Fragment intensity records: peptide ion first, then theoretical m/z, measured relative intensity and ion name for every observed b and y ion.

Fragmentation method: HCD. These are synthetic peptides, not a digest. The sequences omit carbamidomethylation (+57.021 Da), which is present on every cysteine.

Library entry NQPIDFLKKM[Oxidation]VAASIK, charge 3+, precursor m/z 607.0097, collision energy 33
147.113 18 y1; 243.109 61 b2; 260.197 8 y2; 340.162 1 b3; 347.229 7 y3; 418.266 6 y4; 432.255 4 y8++; 489.303 7 y5;
496.302 4 y9++; 552.844 4 y10++; 588.372 5 y6; 626.378 7 y11++; 683.892 23 y12++; 701.382 1 b12++; 735.407 6 y7; 740.434 10 y13++;
788.960 100 y14++; 863.502 6 y8; 991.597 4 y9; 1104.681 3 y10; 1251.749 2 y11; 1366.776 2 y12

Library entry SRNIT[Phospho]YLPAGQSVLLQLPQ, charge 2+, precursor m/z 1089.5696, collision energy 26
147.076 3 y1; 244.129 100 y2; 357.213 24 y3; 471.267 4 b4; 485.272 8 y4; 598.356 6 y5; 641.303 5 b11++; 684.819 4 b12++;
711.440 4 y6; 734.353 11 b13++; 790.895 28 b14++; 815.345 14 b6; 847.437 25 b15++; 911.467 29 b16++; 928.429 53 b7; 1096.519 8 b9;
1250.710 22 y12; 1281.599 9 b11; 1363.794 3 y13; 1467.699 6 b13; 1580.783 10 b14; 1693.867 7 b15; 1821.926 6 b16; 1935.010 8 b17

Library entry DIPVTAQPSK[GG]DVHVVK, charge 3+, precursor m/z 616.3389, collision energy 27
147.113 9 y1; 229.118 20 b2; 246.181 9 y2; 326.171 2 b3; 345.250 4 y3; 482.309 7 y4; 561.817 42 y9++; 581.377 7 y5;
625.846 7 y10++; 661.365 11 y11++; 696.404 7 y6; 711.889 84 y12++; 761.423 24 y13++; 809.949 100 y14++; 938.542 4 y7; 1025.574 2 y8;
1122.627 42 y9; 1250.685 2 y10; 1321.722 2 y11; 1422.770 2 y12

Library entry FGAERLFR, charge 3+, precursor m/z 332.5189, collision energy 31
175.119 21 y1; 205.097 2 b2; 296.190 8 y4++; 322.187 6 y2; 360.711 3 y5++; 396.230 12 y6++; 424.741 100 y7++; 435.271 8 y3;
674.362 3 b6

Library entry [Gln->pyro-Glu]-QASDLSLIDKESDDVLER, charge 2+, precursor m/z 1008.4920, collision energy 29
175.119 19 y1; 270.108 2 b3; 304.162 6 y2; 385.135 56 b4; 417.246 11 y3; 498.219 56 b5; 516.314 37 y4; 545.772 6 y9++;
585.251 50 b6; 603.286 4 y10++; 631.341 39 y5; 659.828 11 y11++; 698.336 10 b7; 716.370 19 y12++; 746.368 8 y6; 759.886 37 y13++;
811.420 9 b8; 816.428 59 y14++; 833.400 35 y7; 873.941 5 y15++; 917.457 8 y16++; 962.443 45 y8; 1090.537 47 y9; 1183.584 12 b11;
1205.564 100 y10; 1270.616 2 b12; 1318.649 59 y11; 1385.643 11 b13; 1431.733 20 y12; 1500.670 11 b14; 1518.765 21 y13; 1841.865 2 b17

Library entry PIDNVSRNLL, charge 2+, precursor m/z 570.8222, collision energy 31
132.102 5 y1; 211.144 14 b2; 245.186 4 y2; 326.171 13 b3; 440.214 6 b4; 448.733 17 b8++; 505.275 7 b9++; 515.330 3 y4;
539.282 3 b5; 602.362 22 y5; 701.430 8 y6; 782.416 3 b7; 815.473 26 y7; 896.458 9 b8; 930.500 100 y8; 1009.543 2 b9;
1043.584 28 y9

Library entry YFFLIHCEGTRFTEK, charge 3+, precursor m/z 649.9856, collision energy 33
147.113 30 y1; 311.139 51 b2; 377.203 4 y3; 458.207 16 b3; 524.271 4 y4; 564.261 5 y9++; 632.791 100 y10++; 689.333 50 y11++;
745.875 30 y12++; 819.409 85 y13++; 838.442 23 y7; 892.943 29 y14++; 967.484 16 y8; 1110.508 10 b8; 1127.515 41 y9; 1264.574 22 y10

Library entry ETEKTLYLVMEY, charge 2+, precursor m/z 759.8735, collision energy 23
182.081 20 y1; 231.098 2 b2; 311.124 38 y2; 442.164 70 y3; 488.235 3 b4; 489.761 19 b8++; 539.295 71 b9++; 541.233 15 y4;
589.283 3 b5; 604.815 28 b10++; 654.317 10 y5; 669.336 23 b11++; 702.367 11 b6; 817.380 6 y6; 865.430 18 b7; 978.514 51 b8;
1077.583 100 b9; 1159.607 2 y9; 1208.623 38 b10; 1288.649 2 y10; 1337.666 9 b11

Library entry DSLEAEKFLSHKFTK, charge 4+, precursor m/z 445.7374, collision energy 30
147.113 33 y1; 203.066 34 b2; 248.160 9 y2; 262.166 2 y4++; 316.150 4 b3; 330.695 7 y5++; 336.527 5 y8+++; 374.211 12 y6++;
395.229 18 y3; 422.240 6 y10+++; 430.753 9 y7++; 445.919 69 y11+++; 488.933 75 y12+++; 504.287 21 y8++; 523.324 13 y4; 526.628 100 y13+++;
555.638 24 y14+++; 568.335 18 y9++; 632.856 14 y10++; 668.375 74 y11++; 732.896 59 y12++; 747.415 13 y6; 860.499 6 y7; 1007.567 6 y8

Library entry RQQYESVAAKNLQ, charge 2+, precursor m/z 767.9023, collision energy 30
147.076 27 y1; 260.160 19 y2; 285.167 3 b2; 374.203 9 y3; 413.226 6 b3; 446.220 6 b7++; 481.738 11 b8++; 502.298 26 y4;
517.257 2 b9++; 573.336 15 y5; 576.289 5 b4; 581.304 6 b10++; 638.326 95 b11++; 644.373 10 y6; 694.868 72 b12++; 705.331 14 b5;
792.363 15 b6; 830.473 3 y8; 891.432 43 b7; 962.469 61 b8; 1033.506 100 b9; 1122.579 3 y10; 1161.601 46 b10; 1275.644 9 b11;
1388.728 2 b12

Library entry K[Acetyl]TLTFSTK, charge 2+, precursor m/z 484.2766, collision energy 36
147.113 46 y1; 248.160 65 y2; 272.160 48 b2; 317.184 16 b5++; 335.193 100 y3; 385.245 9 b3; 482.261 56 y4; 486.292 3 b4;
583.309 74 y5; 696.393 87 y6; 797.440 66 y7

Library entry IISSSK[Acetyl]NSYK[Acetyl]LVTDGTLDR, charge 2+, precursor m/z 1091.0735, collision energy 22
175.119 9 y1; 227.175 7 b2; 290.146 11 y2; 314.207 5 b3; 403.230 9 y3; 488.271 2 b5; 504.278 4 y4; 561.299 26 y5;
658.377 10 b6; 676.326 22 y6; 772.420 11 b7; 777.374 100 y7; 847.441 2 y14++; 859.452 8 b8; 876.442 41 y8; 890.957 5 y15++;
934.473 13 y16++; 977.989 40 y17++; 989.526 43 y9; 1022.515 9 b9; 1034.531 3 y18++; 1159.632 27 y10; 1192.621 17 b10; 1305.705 15 b11;
1322.695 14 y11; 1404.773 24 b12; 1409.727 17 y12; 1505.821 5 b13; 1523.770 19 y13; 1620.848 4 b14; 1693.875 4 y14; 1780.908 3 y15;
1954.972 1 y17

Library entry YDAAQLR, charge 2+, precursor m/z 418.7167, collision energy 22
175.119 3 y1; 279.098 47 b2; 279.672 2 y5++; 288.203 5 y2; 350.135 10 b3; 416.262 16 y3; 421.172 2 b4; 487.299 27 y4;
558.336 100 y5; 673.363 57 y6

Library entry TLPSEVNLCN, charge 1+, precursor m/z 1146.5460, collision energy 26
293.091 21 y2; 520.218 10 y4; 528.266 8 b5; 619.287 13 y5; 627.335 16 b6; 741.378 12 b7; 854.462 29 b8; 932.414 100 y8;
1014.492 18 b9